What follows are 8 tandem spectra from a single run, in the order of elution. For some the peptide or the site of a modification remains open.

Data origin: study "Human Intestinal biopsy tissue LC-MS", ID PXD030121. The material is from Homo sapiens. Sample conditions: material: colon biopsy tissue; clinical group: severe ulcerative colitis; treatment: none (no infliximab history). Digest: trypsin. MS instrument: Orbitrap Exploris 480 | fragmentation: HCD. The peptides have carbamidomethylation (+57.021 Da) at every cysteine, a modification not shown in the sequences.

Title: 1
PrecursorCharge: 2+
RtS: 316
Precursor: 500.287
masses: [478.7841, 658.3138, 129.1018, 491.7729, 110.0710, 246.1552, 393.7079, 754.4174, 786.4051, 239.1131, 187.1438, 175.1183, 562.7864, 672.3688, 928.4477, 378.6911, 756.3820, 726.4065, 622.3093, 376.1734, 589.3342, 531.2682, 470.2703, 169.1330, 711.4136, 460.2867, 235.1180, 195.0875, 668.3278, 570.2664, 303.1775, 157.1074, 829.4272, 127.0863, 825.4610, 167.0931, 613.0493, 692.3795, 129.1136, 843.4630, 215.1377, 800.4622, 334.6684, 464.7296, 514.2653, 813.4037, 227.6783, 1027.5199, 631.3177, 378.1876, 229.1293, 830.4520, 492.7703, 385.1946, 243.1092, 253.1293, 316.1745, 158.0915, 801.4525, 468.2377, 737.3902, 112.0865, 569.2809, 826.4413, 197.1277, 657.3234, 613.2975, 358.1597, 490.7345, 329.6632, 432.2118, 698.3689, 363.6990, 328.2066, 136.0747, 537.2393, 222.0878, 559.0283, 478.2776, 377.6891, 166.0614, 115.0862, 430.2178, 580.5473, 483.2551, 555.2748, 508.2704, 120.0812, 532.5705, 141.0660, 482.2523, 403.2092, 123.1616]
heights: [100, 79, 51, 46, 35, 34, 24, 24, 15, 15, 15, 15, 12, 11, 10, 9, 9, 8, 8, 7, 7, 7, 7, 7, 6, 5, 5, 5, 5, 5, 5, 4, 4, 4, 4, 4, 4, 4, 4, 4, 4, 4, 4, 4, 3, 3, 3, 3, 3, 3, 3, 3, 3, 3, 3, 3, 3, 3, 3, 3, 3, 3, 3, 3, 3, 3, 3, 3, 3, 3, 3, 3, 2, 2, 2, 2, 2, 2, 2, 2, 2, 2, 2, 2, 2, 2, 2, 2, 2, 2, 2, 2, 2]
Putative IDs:
1. RK(carb)PVTEAR 0.90
Peak annotations:
ion	m/z
y1 +R	175.1183
y2 +A	246.1552
y6	672.3688
y7 +K(carb)	843.4630
b2 +RK(carb)	328.2066
b6	754.4174
b7 +A	825.4610
y1-H2O	157.1074
y1-NH3	158.0915
y2-NH3	229.1293
y7-NH3	826.4413
b6-NH3	737.3902
a1	129.1136
parent-NH3²⁺	491.7729
imm(R-NH3)	112.0865

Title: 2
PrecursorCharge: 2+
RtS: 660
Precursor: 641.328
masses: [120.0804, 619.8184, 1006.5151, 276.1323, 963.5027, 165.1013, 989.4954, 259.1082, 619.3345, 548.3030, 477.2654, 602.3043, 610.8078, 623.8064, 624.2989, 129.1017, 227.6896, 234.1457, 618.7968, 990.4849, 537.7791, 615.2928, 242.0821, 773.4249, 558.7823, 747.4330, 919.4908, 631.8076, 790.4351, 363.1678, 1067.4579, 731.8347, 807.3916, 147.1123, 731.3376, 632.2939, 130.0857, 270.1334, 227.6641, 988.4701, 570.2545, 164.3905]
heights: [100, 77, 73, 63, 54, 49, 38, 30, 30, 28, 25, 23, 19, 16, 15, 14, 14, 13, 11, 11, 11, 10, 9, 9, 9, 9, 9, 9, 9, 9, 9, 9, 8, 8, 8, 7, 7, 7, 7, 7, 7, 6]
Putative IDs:
1. FQSEK(carb)AAGSVSK 0.90
Peak annotations:
ion	m/z
y1 +K	147.1123
y2 +S	234.1457
y5 +GSV	477.2654
y6 +A	548.3030
y7 +A	619.3345
y8 +K(carb)	790.4351
y9 +E	919.4908
y10 +S	1006.5151
b2 +FQ	276.1323
b3 +S	363.1678
y1-H2O	129.1017
y1-NH3	130.0857
y7-NH3	602.3043
y8-NH3	773.4249
y10-NH3	989.4954
y11-H2O²⁺	558.7823
b2-NH3	259.1082
imm(F)	120.0804

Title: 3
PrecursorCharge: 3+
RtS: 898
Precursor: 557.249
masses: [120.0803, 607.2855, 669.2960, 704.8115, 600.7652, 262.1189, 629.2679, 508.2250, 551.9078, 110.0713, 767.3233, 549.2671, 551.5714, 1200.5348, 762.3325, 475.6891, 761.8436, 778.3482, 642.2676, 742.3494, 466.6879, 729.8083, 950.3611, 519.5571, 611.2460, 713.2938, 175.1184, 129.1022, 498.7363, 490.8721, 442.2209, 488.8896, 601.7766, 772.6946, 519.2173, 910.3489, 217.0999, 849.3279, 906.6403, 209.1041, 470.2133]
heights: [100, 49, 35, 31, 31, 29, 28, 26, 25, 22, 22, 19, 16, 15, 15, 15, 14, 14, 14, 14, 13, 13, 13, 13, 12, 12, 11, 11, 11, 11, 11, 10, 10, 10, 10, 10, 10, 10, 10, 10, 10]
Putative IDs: none found

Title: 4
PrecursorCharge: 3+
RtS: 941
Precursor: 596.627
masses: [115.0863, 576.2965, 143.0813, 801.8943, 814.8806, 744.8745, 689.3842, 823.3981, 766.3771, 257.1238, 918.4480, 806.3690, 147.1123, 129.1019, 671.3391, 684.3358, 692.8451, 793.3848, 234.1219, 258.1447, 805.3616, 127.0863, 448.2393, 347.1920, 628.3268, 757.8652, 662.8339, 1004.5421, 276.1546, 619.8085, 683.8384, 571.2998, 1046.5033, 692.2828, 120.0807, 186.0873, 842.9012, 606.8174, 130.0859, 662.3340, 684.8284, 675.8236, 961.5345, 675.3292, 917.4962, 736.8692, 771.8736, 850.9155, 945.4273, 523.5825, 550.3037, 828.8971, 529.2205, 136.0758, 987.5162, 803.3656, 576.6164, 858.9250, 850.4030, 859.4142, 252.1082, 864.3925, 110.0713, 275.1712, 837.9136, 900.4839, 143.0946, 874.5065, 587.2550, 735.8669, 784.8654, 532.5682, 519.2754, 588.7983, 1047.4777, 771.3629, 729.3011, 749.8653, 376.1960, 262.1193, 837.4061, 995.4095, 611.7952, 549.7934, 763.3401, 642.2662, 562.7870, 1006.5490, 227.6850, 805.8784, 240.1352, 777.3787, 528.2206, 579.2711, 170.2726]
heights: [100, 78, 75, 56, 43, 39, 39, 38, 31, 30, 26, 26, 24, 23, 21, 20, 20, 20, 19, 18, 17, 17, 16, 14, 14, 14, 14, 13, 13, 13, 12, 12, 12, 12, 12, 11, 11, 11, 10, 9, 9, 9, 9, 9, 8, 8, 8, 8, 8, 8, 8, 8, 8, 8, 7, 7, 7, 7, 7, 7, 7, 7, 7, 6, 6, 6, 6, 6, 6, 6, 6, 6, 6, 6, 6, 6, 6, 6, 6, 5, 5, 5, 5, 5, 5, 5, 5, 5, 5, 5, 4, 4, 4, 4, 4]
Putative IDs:
1. AANFENHSGK(carb)LGATAEK 0.90
Peak annotations:
ion	m/z
y1 +K	147.1123
y2 +E	276.1546
y3 +A	347.1920
y4 +T	448.2393
y5 +A	519.2754
y6 +G	576.2965
y7 +L	689.3842
y9 +GK(carb)	917.4962
y10 +S	1004.5421
y11²⁺ +H	571.2998
y12²⁺ +N	628.3268
y13²⁺ +E	692.8451
y14²⁺ +F	766.3771
y15²⁺ +N	823.3981
y16²⁺ +A	858.9250
b2 +AA	143.0813
b3 +N	257.1238
y1-H2O	129.1019
y1-NH3	130.0859
y2-H2O	258.1447
y9-NH3	900.4839
y10-NH3	987.5162
y11-NH3²⁺	562.7870
y12-NH3²⁺	619.8085
y13-H2O²⁺	683.8384
y13-NH3²⁺	684.3358
y14-NH3²⁺	757.8652
y15-NH3²⁺	814.8806
y16-NH3²⁺	850.4030
a2	115.0863
internal AN	186.0873
internal NF-CO	234.1219
internal NH	252.1082
internal NF	262.1193
internal FENH	528.2206
imm(H)	110.0713
imm(F)	120.0807

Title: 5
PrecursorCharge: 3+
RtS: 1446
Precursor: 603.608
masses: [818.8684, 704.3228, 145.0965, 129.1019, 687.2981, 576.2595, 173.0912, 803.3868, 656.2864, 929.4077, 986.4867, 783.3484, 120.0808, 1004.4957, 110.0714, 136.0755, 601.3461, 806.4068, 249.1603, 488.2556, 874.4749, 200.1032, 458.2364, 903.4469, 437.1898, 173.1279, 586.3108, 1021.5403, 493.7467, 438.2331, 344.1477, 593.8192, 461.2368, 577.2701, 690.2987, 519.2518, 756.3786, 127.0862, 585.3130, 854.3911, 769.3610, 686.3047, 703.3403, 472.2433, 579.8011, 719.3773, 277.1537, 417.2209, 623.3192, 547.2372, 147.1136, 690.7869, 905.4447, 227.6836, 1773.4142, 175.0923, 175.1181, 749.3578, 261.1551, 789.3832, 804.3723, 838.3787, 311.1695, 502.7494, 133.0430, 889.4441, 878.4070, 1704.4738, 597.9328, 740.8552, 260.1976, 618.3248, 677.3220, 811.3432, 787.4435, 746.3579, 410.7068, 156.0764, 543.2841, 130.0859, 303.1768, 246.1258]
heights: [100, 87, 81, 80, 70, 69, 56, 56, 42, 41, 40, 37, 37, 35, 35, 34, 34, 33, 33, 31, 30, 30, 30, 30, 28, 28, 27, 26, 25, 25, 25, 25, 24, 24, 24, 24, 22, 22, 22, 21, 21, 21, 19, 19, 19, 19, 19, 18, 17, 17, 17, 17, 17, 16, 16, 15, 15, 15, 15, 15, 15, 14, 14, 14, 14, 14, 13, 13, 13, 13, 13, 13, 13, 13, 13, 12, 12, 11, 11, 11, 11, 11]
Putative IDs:
1. TAACCSHFSSVLAQNR 0.98
Peak annotations:
ion	m/z
y1 +R	175.1181
y3 +QN	417.2209
y4 +A	488.2556
y5 +L	601.3461
y7 +SV	787.4435
y8 +S	874.4749
y9 +F	1021.5403
y10²⁺ +H	579.8011
y11²⁺ +S	623.3192
y12²⁺ +C	703.3403
y13²⁺ +C	783.3484
y14²⁺ +A	818.8684
y15²⁺ +A	854.3911
b2 +TA	173.0912
a2	145.0965
parent-NH3³⁺	597.9328
imm(H)	110.0714
imm(F)	120.0808
imm(C(cam))	133.0430

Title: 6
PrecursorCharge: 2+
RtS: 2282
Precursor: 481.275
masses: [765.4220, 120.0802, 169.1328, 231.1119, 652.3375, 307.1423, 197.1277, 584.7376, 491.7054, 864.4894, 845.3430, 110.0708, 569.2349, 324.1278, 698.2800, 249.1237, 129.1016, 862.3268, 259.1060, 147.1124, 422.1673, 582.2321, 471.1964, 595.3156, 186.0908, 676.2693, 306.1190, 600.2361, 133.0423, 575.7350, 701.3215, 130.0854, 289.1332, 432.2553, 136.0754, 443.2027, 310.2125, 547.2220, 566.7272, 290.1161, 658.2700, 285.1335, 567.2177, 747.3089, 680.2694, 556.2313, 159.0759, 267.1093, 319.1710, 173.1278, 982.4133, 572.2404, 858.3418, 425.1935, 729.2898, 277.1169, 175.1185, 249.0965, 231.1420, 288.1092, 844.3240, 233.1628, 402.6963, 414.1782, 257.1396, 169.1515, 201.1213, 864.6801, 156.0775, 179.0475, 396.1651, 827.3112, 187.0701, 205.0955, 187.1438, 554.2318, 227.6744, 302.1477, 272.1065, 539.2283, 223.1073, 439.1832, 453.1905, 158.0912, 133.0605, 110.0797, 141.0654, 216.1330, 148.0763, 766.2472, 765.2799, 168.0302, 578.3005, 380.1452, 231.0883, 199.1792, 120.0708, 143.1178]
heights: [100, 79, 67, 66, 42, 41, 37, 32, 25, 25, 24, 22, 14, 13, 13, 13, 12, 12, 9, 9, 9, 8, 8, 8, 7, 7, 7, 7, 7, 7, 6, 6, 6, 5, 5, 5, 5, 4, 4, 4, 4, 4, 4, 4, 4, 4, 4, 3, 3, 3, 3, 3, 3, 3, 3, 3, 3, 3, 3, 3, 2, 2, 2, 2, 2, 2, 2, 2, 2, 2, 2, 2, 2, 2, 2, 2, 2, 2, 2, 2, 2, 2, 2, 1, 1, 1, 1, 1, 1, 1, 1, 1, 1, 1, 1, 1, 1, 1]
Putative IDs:
1. PVLGYLGSR 0.99
Peak annotations:
ion	m/z
y1 +R	175.1185
y3 +GS	319.1710
y4 +L	432.2553
y5 +Y	595.3156
y6 +G	652.3375
y7 +L	765.4220
y8 +V	864.4894
b2 +PV	197.1277
b3 +L	310.2125
y1-NH3	158.0912
y3-NH3	302.1477
a2	169.1328
imm(Y)	136.0754

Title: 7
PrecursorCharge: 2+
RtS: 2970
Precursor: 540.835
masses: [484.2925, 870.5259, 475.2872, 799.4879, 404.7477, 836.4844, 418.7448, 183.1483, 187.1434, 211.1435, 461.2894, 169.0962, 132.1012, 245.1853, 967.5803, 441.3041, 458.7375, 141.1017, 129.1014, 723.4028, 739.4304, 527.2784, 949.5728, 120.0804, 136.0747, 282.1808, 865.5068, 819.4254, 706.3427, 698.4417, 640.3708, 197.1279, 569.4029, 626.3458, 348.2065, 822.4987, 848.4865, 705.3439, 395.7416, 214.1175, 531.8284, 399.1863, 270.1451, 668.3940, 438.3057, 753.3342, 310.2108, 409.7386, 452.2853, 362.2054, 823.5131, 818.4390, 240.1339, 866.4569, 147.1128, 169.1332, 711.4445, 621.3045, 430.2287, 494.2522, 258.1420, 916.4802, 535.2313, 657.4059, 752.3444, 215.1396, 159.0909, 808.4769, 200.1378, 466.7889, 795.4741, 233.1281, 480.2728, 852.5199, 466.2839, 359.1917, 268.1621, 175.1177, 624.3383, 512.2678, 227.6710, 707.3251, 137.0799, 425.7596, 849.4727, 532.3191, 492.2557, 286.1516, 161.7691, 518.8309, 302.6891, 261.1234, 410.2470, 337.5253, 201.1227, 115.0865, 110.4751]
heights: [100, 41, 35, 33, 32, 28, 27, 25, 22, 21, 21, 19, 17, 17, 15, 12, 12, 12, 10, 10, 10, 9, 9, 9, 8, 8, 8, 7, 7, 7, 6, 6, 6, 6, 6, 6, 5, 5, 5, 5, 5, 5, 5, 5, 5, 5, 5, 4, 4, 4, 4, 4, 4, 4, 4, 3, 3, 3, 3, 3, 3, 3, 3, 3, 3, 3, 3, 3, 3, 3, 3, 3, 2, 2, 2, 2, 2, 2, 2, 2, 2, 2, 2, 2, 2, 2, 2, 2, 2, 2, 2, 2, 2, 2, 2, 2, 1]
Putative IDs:
1. LPATEKPVLL 0.99
Peak annotations:
ion	m/z
y1 +L	132.1012
y2 +L	245.1853
y4 +PV	441.3041
y5 +K	569.4029
y6 +E	698.4417
y7 +T	799.4879
y8 +A	870.5259
y9 +P	967.5803
y9²⁺	484.2925
b2 +LP	211.1435
b3 +A	282.1808
b5 +TE	512.2678
b6 +K	640.3708
b8 +PV	836.4844
b8²⁺	418.7448
b9 +L	949.5728
b9²⁺	475.2872
y8-H2O	852.5199
b8-H2O²⁺	409.7386
b9-H2O²⁺	466.2839
a2	183.1483
parent-H2O²⁺	531.8284
parent-NH3²⁺	532.3191
internal PA-CO	141.1017
internal PA	169.0962
internal PV-CO	169.1332
internal PV	197.1279
internal EK-H2O	240.1339
internal EK	258.1420
internal PAT	270.1451
internal PVL	310.2108
internal TEK	359.1917
internal PATE	399.1863
internal ATEK	430.2287
internal KPVL	438.3057
internal PATEK	527.2784
b9-H2O²⁺ M+1	466.7889

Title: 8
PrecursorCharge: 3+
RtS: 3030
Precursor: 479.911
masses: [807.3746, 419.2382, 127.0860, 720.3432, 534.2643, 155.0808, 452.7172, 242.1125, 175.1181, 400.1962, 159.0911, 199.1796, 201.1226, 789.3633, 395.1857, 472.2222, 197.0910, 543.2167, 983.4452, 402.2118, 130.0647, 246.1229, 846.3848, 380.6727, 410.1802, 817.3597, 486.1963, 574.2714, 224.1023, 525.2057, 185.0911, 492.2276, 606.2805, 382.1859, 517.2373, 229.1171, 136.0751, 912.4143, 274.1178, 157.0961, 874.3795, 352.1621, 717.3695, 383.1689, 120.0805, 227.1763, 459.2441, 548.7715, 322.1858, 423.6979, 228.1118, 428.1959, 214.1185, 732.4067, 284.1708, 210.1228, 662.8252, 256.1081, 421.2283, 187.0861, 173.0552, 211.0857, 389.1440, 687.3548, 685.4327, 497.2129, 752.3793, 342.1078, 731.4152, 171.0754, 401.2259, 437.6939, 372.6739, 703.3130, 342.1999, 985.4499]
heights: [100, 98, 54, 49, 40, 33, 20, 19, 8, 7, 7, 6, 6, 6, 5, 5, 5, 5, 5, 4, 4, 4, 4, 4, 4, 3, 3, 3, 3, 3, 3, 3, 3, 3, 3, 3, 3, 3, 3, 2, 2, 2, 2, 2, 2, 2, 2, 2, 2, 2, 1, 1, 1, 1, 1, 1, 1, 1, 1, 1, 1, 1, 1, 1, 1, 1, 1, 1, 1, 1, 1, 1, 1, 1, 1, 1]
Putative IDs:
1. LLDIACW(diox)IHHK 0.40
2. another sequence or form 0.60
Peak annotations:
ion	m/z
y2 +HK	284.1708
y3 +H	421.2283
y5 +W(diox)I	752.3793
y6 +C	912.4143
y7 +A	983.4452
y7²⁺	492.2276
y8²⁺ +I	548.7715
y9²⁺ +D	606.2805
y10²⁺ +L	662.8252
b2 +LL	227.1763
b3 +D	342.1999
a2	199.1796
imm(W)	159.0911